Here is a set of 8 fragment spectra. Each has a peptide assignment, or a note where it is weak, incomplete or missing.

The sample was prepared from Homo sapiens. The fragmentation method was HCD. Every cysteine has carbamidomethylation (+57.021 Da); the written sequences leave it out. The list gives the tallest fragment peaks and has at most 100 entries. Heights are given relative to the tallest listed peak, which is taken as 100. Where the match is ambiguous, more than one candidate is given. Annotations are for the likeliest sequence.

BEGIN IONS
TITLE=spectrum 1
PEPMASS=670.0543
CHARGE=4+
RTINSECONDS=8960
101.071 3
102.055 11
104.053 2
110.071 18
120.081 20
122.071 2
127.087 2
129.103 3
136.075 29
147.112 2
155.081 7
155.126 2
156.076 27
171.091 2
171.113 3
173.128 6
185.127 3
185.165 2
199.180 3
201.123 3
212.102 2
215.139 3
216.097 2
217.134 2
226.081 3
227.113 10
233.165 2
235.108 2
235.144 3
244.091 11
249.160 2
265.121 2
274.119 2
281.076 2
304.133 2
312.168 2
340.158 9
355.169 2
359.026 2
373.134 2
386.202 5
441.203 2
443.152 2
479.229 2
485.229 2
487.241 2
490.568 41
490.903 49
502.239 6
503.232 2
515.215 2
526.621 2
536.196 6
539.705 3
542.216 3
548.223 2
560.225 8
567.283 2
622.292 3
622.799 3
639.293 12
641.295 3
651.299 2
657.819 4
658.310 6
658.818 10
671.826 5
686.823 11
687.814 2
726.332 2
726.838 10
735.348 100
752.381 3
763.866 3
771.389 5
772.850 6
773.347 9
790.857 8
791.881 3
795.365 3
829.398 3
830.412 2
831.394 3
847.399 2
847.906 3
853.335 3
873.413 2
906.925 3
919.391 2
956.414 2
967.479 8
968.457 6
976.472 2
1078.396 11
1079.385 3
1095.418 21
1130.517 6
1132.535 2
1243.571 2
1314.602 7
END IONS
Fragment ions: y1+ 156.076 | y2+ 227.113 | y3+ 355.169 | y4+ 502.239 | y5+ 639.293 | y6+ 752.381 | y8+ 967.479 | y11++ 658.310 | y12++ 686.823 | y13++ 735.348 | y13+++ 490.568 | y14++ 791.881 | b6+ 560.225 | b10+ 1095.418 | y13-H2O++ 726.332 | y13-NH3++ 726.838 | y15-H2O++ 847.399 | y15-NH3++ 847.906 | b5-H2O+ 443.152 | b6-H2O+ 542.216 | b10-NH3+ 1078.396 | int. PG-CO 127.087 | int. PG 155.081 | int. PGG 212.102 | int. TN 216.097 | int. EN-H2O 226.081 | int. EN 244.091 | int. PGGQ 340.158 | int. ENE 373.134 | int. YENE 536.196 | immonium Q 101.071 | immonium E 102.055 | immonium H 110.071 | immonium F 120.081 | immonium Y 136.075 | y13+++ isotope 490.903
Best candidate: SGNSDVYENEIPGGQYTNLHFQAH 99%
Mass error: +1.5 ppm
Explained intensity: 70%
Protein match: Pyruvate carboxylase, mitochondrial (PC, P11498)
Protein positions: 856-879
Species: Homo sapiens

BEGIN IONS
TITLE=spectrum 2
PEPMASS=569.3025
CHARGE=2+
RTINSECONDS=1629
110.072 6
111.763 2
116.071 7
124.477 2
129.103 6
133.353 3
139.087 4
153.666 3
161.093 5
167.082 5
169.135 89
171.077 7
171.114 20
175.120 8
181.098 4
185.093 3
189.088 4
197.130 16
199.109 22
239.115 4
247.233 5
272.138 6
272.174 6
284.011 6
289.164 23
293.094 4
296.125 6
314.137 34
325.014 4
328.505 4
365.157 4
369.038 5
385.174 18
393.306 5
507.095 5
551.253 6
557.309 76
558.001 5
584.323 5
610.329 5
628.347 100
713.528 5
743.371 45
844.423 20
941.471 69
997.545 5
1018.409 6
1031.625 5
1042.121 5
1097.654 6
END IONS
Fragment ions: y1+ 175.120 | y2+ 272.174 | y5+ 557.309 | y6+ 628.347 | y7+ 743.371 | y8+ 844.423 | y9+ 941.471 | b2+ 197.130 | y6-H2O+ 610.329 | a2+ 169.135 | int. TS-CO 161.093 | int. SP-H2O 167.082 | int. TS-H2O 171.077 | int. PT-CO 171.114 | int. PT-H2O 181.098 | int. SP 185.093 | int. TS 189.088 | int. PT 199.109 | int. PTD-H2O 296.125 | int. PTD 314.137 | int. PTDA 385.174
Best candidate: PVPTDAPTSPR 99%
Mass error: +6.9 ppm
Explained intensity: 78%
Protein match: Serine/threonine-protein phosphatase 6 regulatory subunit 1 (PPP6R1, Q9UPN7)
Protein positions: 718-728
Species: Homo sapiens

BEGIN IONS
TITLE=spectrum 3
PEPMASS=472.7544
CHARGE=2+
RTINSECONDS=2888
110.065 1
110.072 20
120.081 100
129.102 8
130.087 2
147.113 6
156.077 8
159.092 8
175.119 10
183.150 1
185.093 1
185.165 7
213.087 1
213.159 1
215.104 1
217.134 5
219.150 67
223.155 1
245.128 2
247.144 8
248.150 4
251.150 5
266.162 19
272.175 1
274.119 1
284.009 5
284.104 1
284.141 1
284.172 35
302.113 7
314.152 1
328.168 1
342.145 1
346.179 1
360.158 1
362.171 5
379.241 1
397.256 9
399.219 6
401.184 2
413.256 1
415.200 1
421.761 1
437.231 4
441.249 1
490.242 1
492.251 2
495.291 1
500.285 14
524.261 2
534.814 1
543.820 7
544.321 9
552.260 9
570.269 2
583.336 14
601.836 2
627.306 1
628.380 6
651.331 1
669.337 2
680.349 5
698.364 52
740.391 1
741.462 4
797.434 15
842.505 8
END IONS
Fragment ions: y1+ 147.113 | y2+ 284.172 | y3+ 397.256 | y4+ 583.336 | y5+ 698.364 | y6+ 797.434 | y6++ 399.219 | b2+ 247.144 | b3+ 362.171 | y1-H2O+ 129.102 | y1-NH3+ 130.087 | y2-H2O+ 266.162 | y5-H2O+ 680.349 | a2+ 219.150 | int. VD 215.104 | int. IH-CO 223.155 | int. IH 251.150 | int. DW-CO 274.119 | int. DW 302.113 | int. VDW 401.184 | int. DWI 415.200 | int. WIH 437.231 | int. DWIH 552.260 | immonium H 110.072 | immonium F 120.081 | immonium W 159.092
Best candidate: FVDWIHK 99%
Mass error: +2.8 ppm
Explained intensity: 76%

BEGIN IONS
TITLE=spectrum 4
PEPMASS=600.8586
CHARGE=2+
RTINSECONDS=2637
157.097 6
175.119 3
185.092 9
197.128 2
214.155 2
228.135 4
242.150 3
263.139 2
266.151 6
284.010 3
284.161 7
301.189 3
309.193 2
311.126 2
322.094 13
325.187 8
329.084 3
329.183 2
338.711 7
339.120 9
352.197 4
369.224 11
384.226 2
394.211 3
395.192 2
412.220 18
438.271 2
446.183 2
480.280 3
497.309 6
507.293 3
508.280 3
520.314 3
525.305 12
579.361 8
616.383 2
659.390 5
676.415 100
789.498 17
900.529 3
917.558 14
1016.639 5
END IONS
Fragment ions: y1+ 175.119 | y3+ 369.224 | y5+ 579.361 | y6+ 676.415 | y6++ 338.711 | y7+ 789.498 | y8+ 917.558 | b2+ 185.092 | b3+ 284.161 | b4+ 412.220 | b5+ 525.305 | y3-NH3+ 352.197 | y6-NH3+ 659.390 | y8-NH3+ 900.529 | b3-H2O+ 266.151 | b4-H2O+ 394.211 | b4-NH3+ 395.192 | b5-H2O+ 507.293 | b5-NH3+ 508.280 | a2+ 157.097 | a4+ 384.226 | a5+ 497.309 | int. PV 197.128 | int. QL-CO 214.155 | int. VQ 228.135 | int. QL 242.150 | int. PVQ 325.187 | int. PVQL 438.271
Best candidate: SPVQLPPLPPR 99%
Mass error: +0.0 ppm
Explained intensity: 83%
Protein match: SLP adapter and CSK-interacting membrane protein (SCIMP, Q6UWF3)
Protein positions: 76-86
Species: Homo sapiens

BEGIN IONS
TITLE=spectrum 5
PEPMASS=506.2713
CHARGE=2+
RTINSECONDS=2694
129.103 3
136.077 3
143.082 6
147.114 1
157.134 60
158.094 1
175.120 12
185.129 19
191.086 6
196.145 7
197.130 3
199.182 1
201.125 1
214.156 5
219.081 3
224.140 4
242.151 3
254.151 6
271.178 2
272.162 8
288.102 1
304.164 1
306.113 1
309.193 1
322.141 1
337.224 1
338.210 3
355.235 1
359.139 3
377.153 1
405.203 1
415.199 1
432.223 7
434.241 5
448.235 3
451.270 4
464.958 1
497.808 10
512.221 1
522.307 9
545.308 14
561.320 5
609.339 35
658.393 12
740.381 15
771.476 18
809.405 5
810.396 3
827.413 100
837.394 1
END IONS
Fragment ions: y1+ 175.120 | y3+ 451.270 | y4+ 522.307 | y5+ 609.339 | y6+ 740.381 | y7+ 827.413 | b2+ 185.129 | b3+ 272.162 | y1-NH3+ 158.094 | y2-NH3+ 271.178 | y3-NH3+ 434.241 | y7-H2O+ 809.405 | y7-H2O++ 405.203 | b3-H2O+ 254.151 | a2+ 157.134 | int. SM-CO 191.086 | int. IS 201.125 | int. SM 219.081 | int. SMS-H2O 288.102 | int. SMS 306.113 | int. SAY 322.141 | int. SMSA 377.153 | immonium Y 136.077
Best candidate: AISMSAYLR 99%
Mass error: +6.1 ppm
Explained intensity: 72%
Protein match: Exocyst complex component 4 (EXOC4, Q96A65)
Protein positions: 450-458
Species: Homo sapiens

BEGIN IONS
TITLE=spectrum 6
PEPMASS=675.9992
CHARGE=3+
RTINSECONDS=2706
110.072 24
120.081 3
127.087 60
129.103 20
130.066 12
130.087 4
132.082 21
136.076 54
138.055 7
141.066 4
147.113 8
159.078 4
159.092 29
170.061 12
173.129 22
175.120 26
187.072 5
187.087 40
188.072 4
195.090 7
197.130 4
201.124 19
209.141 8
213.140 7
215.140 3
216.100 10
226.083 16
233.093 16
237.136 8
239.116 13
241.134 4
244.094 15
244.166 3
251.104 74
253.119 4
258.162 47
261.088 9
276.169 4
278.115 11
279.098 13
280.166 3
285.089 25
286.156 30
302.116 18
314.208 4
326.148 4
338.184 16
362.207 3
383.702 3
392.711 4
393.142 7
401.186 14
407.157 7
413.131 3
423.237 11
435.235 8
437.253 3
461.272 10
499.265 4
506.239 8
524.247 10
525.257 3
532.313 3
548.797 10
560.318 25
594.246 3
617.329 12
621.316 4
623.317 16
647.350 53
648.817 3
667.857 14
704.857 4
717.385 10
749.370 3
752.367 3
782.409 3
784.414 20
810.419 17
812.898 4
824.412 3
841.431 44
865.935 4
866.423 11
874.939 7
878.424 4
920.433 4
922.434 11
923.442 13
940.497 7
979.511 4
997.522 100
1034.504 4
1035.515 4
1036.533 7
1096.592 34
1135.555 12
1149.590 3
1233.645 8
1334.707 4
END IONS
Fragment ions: y1+ 175.120 | y2+ 276.169 | y5+ 560.318 | y6+ 647.350 | y7+ 784.414 | y7++ 392.711 | y8+ 841.431 | y9+ 940.497 | y10+ 997.522 | y10++ 499.265 | y11+ 1096.592 | y11++ 548.797 | y12+ 1233.645 | y12++ 617.329 | y13+ 1334.707 | y13++ 667.857 | y14++ 717.385 | y16++ 810.419 | y17++ 874.939 | b2+ 278.115 | b3+ 407.157 | y7-H2O++ 383.702 | y8-NH3+ 824.412 | y10-H2O+ 979.511 | y17-H2O++ 865.935 | y17-NH3++ 866.423 | y18-NH3++ 923.442 | b2-NH3+ 261.088 | b9-H2O++ 506.239 | int. EG-CO 159.078 | int. VT-CO 173.129 | int. EG 187.072 | int. GH 195.090 | int. IT-H2O 197.130 | int. VT 201.124 | int. HV-CO 209.141 | int. IT 215.140 | int. NE-CO 216.100 | int. NE-H2O 226.083 | int. HV 237.136 | int. TH 239.116 | int. NE 244.094 | int. VTH 338.184 | int. VTHV 437.253 | immonium H 110.072 | immonium Y 136.076
Best candidate: YNEGEVTHVGVGHSGNITR 99%
Mass error: +4.6 ppm
Explained intensity: 53%
Protein match: Cilia- and flagella-associated protein 52 (CFAP52, Q8N1V2)
Protein positions: 574-592
Species: Homo sapiens

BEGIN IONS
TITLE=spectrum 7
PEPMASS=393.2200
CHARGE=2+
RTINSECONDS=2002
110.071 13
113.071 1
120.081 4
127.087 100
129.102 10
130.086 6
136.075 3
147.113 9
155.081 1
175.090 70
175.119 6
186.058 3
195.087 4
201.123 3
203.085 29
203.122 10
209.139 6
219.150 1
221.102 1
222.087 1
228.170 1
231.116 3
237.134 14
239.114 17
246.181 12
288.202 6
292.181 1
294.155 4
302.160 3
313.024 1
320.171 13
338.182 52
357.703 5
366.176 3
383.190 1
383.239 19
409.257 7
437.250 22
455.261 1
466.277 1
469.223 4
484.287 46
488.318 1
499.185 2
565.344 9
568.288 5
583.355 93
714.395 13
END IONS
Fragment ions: y1+ 147.113 | y2+ 246.181 | y3+ 383.239 | y4+ 484.287 | y5+ 583.355 | y5++ 292.181 | y6+ 714.395 | y6++ 357.703 | b2+ 203.085 | b6++ 320.171 | y1-H2O+ 129.102 | y1-NH3+ 130.086 | y2-H2O+ 228.170 | y4-H2O+ 466.277 | y5-H2O+ 565.344 | a2+ 175.090 | int. VT 201.123 | int. MV-CO 203.122 | int. HV-CO 209.139 | int. TH-H2O 221.102 | int. MV 231.116 | int. HV 237.134 | int. TH 239.114 | int. VTH 338.182 | int. VTHV 437.250 | int. MVTH 469.223 | immonium H 110.071
Best candidate: AMVTHVK 99%
Mass error: -1.4 ppm
Explained intensity: 75%
Protein match: Transformation/transcription domain-associated protein (TRRAP, Q9Y4A5)
Protein positions: 2537-2543
Species: Homo sapiens

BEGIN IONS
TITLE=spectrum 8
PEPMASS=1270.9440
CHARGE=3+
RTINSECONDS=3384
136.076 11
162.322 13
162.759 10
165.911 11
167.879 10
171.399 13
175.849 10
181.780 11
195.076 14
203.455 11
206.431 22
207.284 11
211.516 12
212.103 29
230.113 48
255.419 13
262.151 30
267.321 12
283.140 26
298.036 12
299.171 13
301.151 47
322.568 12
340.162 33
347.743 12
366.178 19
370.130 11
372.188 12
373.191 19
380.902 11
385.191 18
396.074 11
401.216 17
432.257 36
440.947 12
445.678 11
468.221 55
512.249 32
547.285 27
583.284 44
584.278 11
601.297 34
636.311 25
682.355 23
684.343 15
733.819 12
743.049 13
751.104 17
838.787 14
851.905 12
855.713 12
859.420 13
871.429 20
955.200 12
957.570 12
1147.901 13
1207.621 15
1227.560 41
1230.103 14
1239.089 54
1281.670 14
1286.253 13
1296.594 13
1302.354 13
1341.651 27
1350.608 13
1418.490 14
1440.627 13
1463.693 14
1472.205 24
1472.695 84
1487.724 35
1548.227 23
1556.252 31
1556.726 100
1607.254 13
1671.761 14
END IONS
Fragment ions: y2+ 262.151 | y4+ 432.257 | y5+ 547.285 | y6+ 684.343 | y10+ 1227.560 | y12+ 1487.724 | b3+ 230.113 | b4+ 301.151 | b7+ 601.297 | b13+ 1207.621 | b3-H2O+ 212.103 | b4-H2O+ 283.140 | b6-H2O+ 512.249 | b7-H2O+ 583.284 | b7-NH3+ 584.278 | b8-H2O+ 682.355 | int. QAV 299.171 | int. PNQ 340.162 | int. AATQ 372.188 | int. PNQQ 468.221 | int. PAPNQQ 636.311
Best candidate: SAAATQAVPAPNQQPEVFCNQIFINNEWHDAVSR selected as M+1 55% or SAAATQAVPAPNQQPEVFCN(+0.98)QIFINNEWHDAVSR 15% or SAAATQAVPAPNQQPEVFCNQ(+0.98)IFINNEWHDAVSR 5% or SAAATQAVPAPNQQ(+0.98)PEVFCNQIFINNEWHDAVSR 5%
Protein match: Aldehyde dehydrogenase, mitochondrial (ALDH2, P05091)
Protein positions: 18-51
Species: Homo sapiens